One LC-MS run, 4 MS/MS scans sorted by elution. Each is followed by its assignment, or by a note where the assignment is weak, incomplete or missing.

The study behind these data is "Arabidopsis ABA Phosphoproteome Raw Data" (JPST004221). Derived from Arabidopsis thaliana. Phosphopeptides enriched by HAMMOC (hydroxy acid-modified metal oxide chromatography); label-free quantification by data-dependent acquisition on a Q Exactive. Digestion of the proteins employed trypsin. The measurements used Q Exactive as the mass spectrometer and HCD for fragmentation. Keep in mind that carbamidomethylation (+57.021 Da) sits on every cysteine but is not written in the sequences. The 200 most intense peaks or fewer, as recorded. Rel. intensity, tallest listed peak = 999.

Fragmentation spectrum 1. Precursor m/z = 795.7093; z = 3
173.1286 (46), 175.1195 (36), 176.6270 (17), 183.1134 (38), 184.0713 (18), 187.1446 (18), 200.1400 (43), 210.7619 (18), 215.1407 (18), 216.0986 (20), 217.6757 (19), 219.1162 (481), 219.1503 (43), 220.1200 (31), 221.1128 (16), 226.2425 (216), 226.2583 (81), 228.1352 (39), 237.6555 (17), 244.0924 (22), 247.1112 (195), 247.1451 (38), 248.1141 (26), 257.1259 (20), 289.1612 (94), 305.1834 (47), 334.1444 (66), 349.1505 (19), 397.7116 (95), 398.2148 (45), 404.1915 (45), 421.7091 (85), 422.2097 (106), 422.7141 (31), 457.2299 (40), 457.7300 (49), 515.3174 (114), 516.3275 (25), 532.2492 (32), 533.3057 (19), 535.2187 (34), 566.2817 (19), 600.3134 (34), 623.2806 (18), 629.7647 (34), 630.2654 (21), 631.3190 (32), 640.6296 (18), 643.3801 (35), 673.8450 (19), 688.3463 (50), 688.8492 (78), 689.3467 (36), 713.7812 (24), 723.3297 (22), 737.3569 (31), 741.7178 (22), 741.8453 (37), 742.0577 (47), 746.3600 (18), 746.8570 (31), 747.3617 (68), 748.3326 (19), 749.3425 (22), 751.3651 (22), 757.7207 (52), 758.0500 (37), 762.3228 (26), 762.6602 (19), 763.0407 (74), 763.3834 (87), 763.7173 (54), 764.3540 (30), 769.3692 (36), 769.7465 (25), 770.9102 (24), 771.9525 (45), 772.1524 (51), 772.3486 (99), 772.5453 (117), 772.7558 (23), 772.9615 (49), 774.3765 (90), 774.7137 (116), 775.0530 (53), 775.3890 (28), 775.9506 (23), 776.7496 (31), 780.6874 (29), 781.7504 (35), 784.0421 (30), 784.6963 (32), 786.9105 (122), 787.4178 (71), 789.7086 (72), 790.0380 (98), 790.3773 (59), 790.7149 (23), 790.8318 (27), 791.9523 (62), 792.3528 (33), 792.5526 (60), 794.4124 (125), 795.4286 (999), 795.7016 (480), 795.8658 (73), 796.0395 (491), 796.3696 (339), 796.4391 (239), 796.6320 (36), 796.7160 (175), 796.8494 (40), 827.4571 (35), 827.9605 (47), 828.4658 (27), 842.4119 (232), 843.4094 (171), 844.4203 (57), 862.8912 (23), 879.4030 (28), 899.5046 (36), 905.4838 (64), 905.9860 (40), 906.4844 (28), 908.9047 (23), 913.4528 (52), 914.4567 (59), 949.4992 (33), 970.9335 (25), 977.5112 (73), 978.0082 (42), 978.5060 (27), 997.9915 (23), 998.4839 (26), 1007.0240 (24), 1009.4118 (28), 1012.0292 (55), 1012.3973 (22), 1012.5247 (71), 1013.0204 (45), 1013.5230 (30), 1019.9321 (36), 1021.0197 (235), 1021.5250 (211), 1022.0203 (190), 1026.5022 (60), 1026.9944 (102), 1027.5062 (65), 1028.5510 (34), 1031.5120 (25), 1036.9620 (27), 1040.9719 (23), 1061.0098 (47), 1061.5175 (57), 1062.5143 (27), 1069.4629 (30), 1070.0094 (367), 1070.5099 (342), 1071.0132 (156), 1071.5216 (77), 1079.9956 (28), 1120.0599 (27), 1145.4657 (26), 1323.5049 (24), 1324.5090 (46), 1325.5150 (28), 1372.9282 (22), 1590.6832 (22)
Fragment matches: 305.1834 [y(3)]; 515.3174 [y(5)]; 643.3801 [y(6)]; 899.5046 [y(8)]; 1028.5510 [y(9)]; 770.9102 [y(13)(2+)]; 827.4571 [y(14)(2+)]; 997.9915 [y(17)(2+)]; 1026.5022 [y(18)(2+)]; 1070.0094 [y(19)(2+)]; 247.1112 [b(2)]; 334.1444 [b(3)]; 629.7647 [b(11)(2+)]; 1040.9719 [b(18)(2+)]; 200.1400 [y(2)-18]; 905.4838 [y(16)-98(2+)]; 977.5112 [y(18)-98(2+)]; 1021.0197 [y(19)-98(2+)]; 1061.0098 [y(19)-18(2+)]; 183.1134 [b(2)-64]; 219.1162 [a(2)]; 763.0407 [parent-98(3+)]; 774.3765 [parent-64(3+)]; 789.7086 [parent-18(3+)]; 220.1200 [a(2) 13C]; 248.1141 [b(2) 13C]; 630.2654 [b(11)(2+) 13C]; 774.7137 [parent-64(3+) 13C]; 775.0530 [parent-64(3+) 13C2]; 775.3890 [parent-64(3+) 13C3]; 790.0380 [parent-18(3+) 13C]; 790.3773 [parent-18(3+) 13C2]; 790.7149 [parent-18(3+) 13C3]; 827.9605 [y(14)(2+) 13C]; 828.4658 [y(14)(2+) 13C2]; 905.9860 [y(16)-98(2+) 13C]; 906.4844 [y(16)-98(2+) 13C2]; 978.0082 [y(18)-98(2+) 13C]; 978.5060 [y(18)-98(2+) 13C2]; 1021.5250 [y(19)-98(2+) 13C]; 1022.0203 [y(19)-98(2+) 13C2]; 1061.5175 [y(19)-18(2+) 13C]; 1070.5099 [y(19)(2+) 13C]; 1071.0132 [y(19)(2+) 13C2]; 1071.5216 [y(19)(2+) 13C3]
Best hit: M[Oxidation]VSGSS[Phospho]SLREQVEQQQPLSAK
Confidence: low
Lower-ranked matches: M[Oxidation]VSGSSS[Phospho]LREQVEQQQPLSAK (low)
The doubt is over which residue is modified.
Likely interfering peptide: YGQDACNVGDEGGFAPNVQDNR, 3+, precursor 795.01. Ions: 175.1195 [y(1)]; 289.1612 [y(2)]; 349.1505 [b(3)]; 404.1915 [y(3)]; 532.2492 [y(4)]; 535.2187 [b(5)]; 631.3190 [y(5)]; 842.4119 [y(7)]; 913.4528 [y(8)]; 1323.5049 [b(13)]

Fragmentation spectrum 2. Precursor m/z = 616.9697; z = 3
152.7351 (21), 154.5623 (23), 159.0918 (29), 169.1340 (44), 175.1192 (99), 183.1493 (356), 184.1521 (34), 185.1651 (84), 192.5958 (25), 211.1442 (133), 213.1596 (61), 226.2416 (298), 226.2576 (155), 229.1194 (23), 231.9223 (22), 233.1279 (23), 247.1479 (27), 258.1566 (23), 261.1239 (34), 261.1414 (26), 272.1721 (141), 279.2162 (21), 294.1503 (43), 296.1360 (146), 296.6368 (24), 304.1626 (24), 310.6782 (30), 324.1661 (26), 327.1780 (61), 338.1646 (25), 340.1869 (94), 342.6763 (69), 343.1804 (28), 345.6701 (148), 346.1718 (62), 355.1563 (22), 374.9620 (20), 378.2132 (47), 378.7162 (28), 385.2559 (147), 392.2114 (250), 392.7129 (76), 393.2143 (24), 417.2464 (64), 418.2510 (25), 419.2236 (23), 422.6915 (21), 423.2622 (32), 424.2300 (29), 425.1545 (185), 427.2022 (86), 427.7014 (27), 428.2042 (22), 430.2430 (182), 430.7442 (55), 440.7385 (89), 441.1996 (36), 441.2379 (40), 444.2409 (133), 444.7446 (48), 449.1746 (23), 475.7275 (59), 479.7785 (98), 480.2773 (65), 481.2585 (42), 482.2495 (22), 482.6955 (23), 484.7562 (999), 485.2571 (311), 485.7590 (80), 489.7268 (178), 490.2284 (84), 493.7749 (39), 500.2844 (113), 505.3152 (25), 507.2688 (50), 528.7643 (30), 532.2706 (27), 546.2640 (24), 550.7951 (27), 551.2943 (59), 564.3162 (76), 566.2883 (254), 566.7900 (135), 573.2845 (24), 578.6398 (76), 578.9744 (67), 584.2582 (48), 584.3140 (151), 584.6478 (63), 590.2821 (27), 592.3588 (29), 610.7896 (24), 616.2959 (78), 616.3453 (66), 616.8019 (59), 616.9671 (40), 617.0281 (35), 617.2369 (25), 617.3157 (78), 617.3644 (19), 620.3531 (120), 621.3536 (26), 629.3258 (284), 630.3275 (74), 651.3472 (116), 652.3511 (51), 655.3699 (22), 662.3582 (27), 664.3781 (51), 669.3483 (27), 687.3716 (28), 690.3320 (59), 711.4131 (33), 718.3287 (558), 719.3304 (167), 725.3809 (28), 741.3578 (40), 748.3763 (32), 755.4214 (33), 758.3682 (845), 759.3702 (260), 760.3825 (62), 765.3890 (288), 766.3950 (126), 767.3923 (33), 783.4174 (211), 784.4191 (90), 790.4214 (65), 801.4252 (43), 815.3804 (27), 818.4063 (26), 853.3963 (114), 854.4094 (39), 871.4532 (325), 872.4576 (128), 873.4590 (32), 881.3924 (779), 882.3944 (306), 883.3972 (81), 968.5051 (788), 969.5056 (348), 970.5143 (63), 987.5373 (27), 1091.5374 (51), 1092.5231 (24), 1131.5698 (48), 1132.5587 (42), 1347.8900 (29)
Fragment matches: 175.1192 [y(1)]; 272.1721 [y(2)]; 385.2559 [y(3)]; 500.2844 [y(4)]; 629.3258 [y(5)]; 758.3682 [y(6)]; 871.4532 [y(7)]; 968.5051 [y(8)]; 484.7562 [y(8)(2+)]; 1131.5698 [y(9)]; 566.2883 [y(9)(2+)]; 258.1566 [b(2)]; 425.1545 [b(3)]; 718.3287 [b(6)]; 881.3924 [b(7)]; 441.1996 [b(7)(2+)]; 489.7268 [b(8)(2+)]; 1091.5374 [b(9)]; 546.2640 [b(9)(2+)]; 610.7896 [b(10)(2+)]; 327.1780 [b(3)-98]; 424.2300 [b(4)-98]; 620.3531 [b(6)-98]; 310.6782 [b(6)-98(2+)]; 783.4174 [b(7)-98]; 392.2114 [b(7)-98(2+)]; 440.7385 [b(8)-98(2+)]; 690.3320 [a(6)]; 853.3963 [a(7)]; 584.3140 [parent-98(3+)]; 616.9671 [parent(3+)]; 183.1493 [internal PI-28]; 211.1442 [internal PI]; 229.1194 [internal DI]; 233.1279 [internal YP-28]; 261.1239 [internal YP]; 340.1869 [internal PIE]; 584.2582 [internal PIEED]; 184.1521 [internal PI-28 13C]; 392.7129 [b(7)-98(2+) 13C]; 393.2143 [b(7)-98(2+) 13C2]; 441.2379 [b(8)-98(2+) 13C]; 485.2571 [y(8)(2+) 13C]; 485.7590 [y(8)(2+) 13C2]; 490.2284 [b(8)(2+) 13C]; 566.7900 [y(9)(2+) 13C]; 584.6478 [parent-98(3+) 13C]; 621.3536 [b(6)-98 13C]; 630.3275 [y(5) 13C]; 719.3304 [b(6) 13C]; 759.3702 [y(6) 13C]; 784.4191 [b(7)-98 13C]; 872.4576 [y(7) 13C]; 873.4590 [y(7) 13C2]; 882.3944 [b(7) 13C]; 883.3972 [b(7) 13C2]; 969.5056 [y(8) 13C]; 970.5143 [y(8) 13C2]
Best hit: TRS[Phospho]PPVYPIEEDIPR
Confidence: high
Mods: phosphorylation on S3

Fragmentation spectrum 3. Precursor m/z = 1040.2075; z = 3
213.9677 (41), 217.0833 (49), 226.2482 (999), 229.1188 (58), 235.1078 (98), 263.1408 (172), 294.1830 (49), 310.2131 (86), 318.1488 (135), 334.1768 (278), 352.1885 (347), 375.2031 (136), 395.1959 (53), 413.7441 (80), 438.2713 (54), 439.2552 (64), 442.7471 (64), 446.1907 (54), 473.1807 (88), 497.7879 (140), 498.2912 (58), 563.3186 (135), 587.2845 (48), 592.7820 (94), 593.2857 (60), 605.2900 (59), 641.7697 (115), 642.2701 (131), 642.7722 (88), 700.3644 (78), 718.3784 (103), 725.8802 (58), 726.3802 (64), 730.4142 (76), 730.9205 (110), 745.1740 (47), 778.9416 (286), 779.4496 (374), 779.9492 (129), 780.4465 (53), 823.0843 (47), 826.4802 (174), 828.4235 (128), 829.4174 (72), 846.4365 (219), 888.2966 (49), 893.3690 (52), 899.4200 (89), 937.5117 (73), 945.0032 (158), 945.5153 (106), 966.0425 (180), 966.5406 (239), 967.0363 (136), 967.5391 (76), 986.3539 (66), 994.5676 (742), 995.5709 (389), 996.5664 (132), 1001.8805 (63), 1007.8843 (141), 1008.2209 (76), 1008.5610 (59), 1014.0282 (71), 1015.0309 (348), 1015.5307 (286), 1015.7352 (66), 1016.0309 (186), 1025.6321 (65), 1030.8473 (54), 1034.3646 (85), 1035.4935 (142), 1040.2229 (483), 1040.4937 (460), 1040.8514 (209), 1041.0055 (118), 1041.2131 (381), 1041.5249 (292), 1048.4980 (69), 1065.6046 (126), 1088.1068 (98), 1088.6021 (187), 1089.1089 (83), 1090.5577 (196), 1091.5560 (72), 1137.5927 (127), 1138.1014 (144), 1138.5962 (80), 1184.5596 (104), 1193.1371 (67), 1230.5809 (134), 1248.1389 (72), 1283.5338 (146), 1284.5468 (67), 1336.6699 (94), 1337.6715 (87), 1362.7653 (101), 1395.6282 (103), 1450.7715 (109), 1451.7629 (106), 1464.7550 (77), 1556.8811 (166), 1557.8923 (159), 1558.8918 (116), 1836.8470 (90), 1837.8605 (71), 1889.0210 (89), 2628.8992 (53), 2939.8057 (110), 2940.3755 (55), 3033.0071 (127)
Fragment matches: 826.4802 [y(8)]; 413.7441 [y(8)(2+)]; 994.5676 [y(10)]; 497.7879 [y(10)(2+)]; 1065.6046 [y(11)]; 1362.7653 [y(14)]; 730.4142 [y(15)(2+)]; 1556.8811 [y(16)]; 778.9416 [y(16)(2+)]; 1015.0309 [y(20)(2+)]; 605.2900 [b(6)]; 718.3784 [b(7)]; 846.4365 [b(8)]; 1090.5577 [b(10)]; 966.0425 [y(20)-98(2+)]; 1088.1068 [y(22)-98(2+)]; 587.2845 [b(6)-18]; 700.3644 [b(7)-18]; 828.4235 [b(8)-18]; 1464.7550 [b(14)-98]; 1836.8470 [b(17)-17]; 310.2131 [internal PVL]; 438.2713 [internal PVLQ]; 473.1807 [internal PPPT[Phospho]]; 563.3186 [internal PPPSLA]; 498.2912 [y(10)(2+) 13C]; 730.9205 [y(15)(2+) 13C]; 779.4496 [y(16)(2+) 13C]; 779.9492 [y(16)(2+) 13C2]; 780.4465 [y(16)(2+) 13C3]; 966.5406 [y(20)-98(2+) 13C]; 967.0363 [y(20)-98(2+) 13C2]; 967.5391 [y(20)-98(2+) 13C3]; 995.5709 [y(10) 13C]; 996.5664 [y(10) 13C2]; 1015.5307 [y(20)(2+) 13C]; 1016.0309 [y(20)(2+) 13C2]; 1088.6021 [y(22)-98(2+) 13C]; 1089.1089 [y(22)-98(2+) 13C2]; 1091.5560 [b(10) 13C]; 1557.8923 [y(16) 13C]; 1558.8918 [y(16) 13C2]; 1837.8605 [b(17)-17 13C]
Best hit: SYGTPVLQPFPPPT[Phospho]PPPSLAPAPTGPVISR
Confidence: high
Mods: phosphorylation on T14

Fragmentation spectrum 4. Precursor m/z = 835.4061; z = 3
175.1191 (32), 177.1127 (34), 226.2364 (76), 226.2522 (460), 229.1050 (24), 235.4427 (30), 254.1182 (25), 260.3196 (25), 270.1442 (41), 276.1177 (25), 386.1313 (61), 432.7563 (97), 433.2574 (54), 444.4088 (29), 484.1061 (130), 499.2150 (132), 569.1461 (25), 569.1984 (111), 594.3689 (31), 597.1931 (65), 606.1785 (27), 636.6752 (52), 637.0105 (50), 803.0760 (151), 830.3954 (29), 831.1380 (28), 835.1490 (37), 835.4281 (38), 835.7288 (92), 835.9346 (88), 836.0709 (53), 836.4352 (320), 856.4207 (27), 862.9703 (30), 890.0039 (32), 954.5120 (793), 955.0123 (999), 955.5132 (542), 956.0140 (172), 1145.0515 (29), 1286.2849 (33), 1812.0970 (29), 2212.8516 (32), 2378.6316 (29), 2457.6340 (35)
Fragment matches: 175.1191 [y(1)]; 432.7563 [y(7)(2+)]; 594.3689 [y(10)(2+)]; 954.5120 [y(17)(2+)]; 484.1061 [b(4)]; 597.1931 [b(5)]; 386.1313 [b(4)-98]; 499.2150 [b(5)-98]; 569.1984 [a(5)]; 433.2574 [y(7)(2+) 13C]; 955.0123 [y(17)(2+) 13C]; 955.5132 [y(17)(2+) 13C2]; 956.0140 [y(17)(2+) 13C3]
Best hit: S[Phospho]NSDIPSGFNSMPLIPPRPLER
Confidence: low
Lower-ranked matches: SNS[Phospho]DIPSGFNSMPLIPPRPLER (very low)
The doubt is over which residue is modified.